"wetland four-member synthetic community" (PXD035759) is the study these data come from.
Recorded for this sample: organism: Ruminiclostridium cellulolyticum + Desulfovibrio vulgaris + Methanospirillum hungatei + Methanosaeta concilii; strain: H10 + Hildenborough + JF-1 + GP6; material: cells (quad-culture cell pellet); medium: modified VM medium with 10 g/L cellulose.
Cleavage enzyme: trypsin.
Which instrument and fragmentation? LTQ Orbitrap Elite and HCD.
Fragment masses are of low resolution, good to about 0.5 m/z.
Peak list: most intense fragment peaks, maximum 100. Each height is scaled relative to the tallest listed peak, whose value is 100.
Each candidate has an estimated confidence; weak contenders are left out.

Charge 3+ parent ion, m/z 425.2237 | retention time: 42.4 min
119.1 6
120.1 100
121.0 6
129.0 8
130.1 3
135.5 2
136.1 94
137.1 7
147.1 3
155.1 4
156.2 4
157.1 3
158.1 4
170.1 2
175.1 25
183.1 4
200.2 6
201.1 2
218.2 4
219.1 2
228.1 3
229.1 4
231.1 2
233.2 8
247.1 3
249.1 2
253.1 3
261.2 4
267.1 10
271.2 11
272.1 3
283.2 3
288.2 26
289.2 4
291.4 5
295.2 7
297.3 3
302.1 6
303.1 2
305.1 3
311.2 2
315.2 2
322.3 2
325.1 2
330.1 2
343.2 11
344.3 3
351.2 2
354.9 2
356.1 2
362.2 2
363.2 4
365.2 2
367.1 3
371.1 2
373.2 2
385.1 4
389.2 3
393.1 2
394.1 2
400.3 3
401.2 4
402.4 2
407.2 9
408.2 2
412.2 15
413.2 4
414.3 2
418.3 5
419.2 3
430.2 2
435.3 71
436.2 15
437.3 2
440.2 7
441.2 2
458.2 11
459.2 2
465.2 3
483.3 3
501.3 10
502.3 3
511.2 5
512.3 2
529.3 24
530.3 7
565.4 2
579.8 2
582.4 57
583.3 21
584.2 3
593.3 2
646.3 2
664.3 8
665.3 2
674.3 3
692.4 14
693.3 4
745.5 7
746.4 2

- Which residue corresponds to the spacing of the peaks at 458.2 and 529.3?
  Taking the difference yields 71.1, in agreement with alanine (A), residue mass 71.0.

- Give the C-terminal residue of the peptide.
  R, that is, arginine.

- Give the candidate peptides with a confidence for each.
  1. KVDDAYFFIR [secure, 99%]

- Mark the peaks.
  175.1 y1, 288.2 y2, 435.3 y3, 582.4 y4, 745.5 y5, 228.1 b2, 343.2 b3, 458.2 b4, 529.3 b5, 692.4 b6, 271.2 y2-NH3, 440.2 b4-H2O, 200.2 a2, 315.2 a3, 120.1 imm. F, 136.1 imm. Y, 436.2 y3 iso1, 459.2 b4 iso1, 530.3 b5 iso1, 583.3 y4 iso1, 693.3 b6 iso1, 746.4 y5 iso1

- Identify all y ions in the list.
  y1, y2, y3, y4 and y5.

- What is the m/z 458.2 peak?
  The peak at m/z 458.2 is the ion b4, which here means the first 4 residues (KVDD), charge 1+.

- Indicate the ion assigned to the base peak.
  The ion imm. F accounts for m/z 120.1: the immonium ion of phenylalanine.